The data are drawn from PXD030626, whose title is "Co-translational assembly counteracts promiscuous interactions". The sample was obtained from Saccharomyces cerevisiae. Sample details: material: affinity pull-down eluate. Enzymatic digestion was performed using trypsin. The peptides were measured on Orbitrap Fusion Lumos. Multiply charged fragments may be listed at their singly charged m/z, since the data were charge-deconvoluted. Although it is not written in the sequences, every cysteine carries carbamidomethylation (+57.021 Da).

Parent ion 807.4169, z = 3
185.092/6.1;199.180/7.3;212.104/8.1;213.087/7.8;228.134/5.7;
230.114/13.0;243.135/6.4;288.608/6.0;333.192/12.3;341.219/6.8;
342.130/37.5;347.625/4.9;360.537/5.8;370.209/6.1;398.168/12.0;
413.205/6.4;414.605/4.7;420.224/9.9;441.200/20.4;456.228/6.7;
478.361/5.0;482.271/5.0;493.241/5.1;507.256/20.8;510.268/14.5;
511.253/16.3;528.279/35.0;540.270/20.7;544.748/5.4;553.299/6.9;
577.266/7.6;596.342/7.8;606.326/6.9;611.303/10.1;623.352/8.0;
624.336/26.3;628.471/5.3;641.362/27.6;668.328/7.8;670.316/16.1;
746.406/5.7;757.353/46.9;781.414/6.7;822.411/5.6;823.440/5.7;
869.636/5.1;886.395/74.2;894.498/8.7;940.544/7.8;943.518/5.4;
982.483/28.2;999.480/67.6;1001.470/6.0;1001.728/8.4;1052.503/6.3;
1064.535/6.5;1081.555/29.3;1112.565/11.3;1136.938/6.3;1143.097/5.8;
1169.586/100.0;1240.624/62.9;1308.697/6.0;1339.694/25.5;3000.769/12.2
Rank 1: SAAANLIPDEVVAGLIESYSSWK (almost certain, 99%)
Theoretical neutral mass: 2419.2271 Da; Mass error: +0.7 ppm; From protein: PX domain-containing protein LEC1 (LEC1, Q06839); Residues the ladder does not order: S1-A3, A4-L6, P8-E10, W22-K23
Interpreted peaks: internal-PD-CO 185.092, b_3-H2O 212.104, internal-PD 213.087, internal-NL 228.134, b_3 230.114, internal-IE 243.135, y_2 333.192, internal-NLI 341.219, internal-PDE 342.130, internal-AANL 370.209, b_5-NH3 398.168, y_3 420.224, internal-PDEV 441.200, y_4 507.256, b_6-H2O 510.268, b_6-NH3 511.253, b_6 528.279, internal-PDEVV 540.270, internal-PDEVVA 611.303, b_7-H2O 623.352, b_7-NH3 624.336, b_7 641.362, y_5 670.316, y_6 757.353, y_7 886.395, b_10 982.483, y_8 999.480, b_11-NH3 1064.535, b_11 1081.555, y_9 1112.565, y_10 1169.586, y_11 1240.624, y_12 1339.694